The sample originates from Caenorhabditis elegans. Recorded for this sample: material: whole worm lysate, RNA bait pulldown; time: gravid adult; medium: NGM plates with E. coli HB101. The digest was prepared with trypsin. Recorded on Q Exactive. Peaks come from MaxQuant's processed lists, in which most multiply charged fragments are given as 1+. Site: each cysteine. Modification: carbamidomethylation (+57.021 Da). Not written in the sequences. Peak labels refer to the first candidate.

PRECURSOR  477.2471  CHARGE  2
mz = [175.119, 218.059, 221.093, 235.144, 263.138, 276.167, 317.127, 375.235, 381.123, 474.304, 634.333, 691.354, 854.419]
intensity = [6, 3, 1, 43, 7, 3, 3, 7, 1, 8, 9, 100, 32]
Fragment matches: [(175.119, "y1"), (218.059, "internal-GC"), (221.093, "internal-YG"), (235.144, "a2"), (263.138, "b2"), (276.167, "y2"), (317.127, "internal-GCV"), (375.235, "y3"), (381.123, "internal-YGC"), (474.304, "y4"), (634.333, "y5"), (691.354, "y6"), (854.419, "y7")]
Putative peptide: VYGCVVTR
Match probability: 0.99
Chemical formula: C41H68N12O12S | Calculated mass: 952.4800 Da | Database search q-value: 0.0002 | Species: Caenorhabditis elegans | Neutral mass: 952.480 Da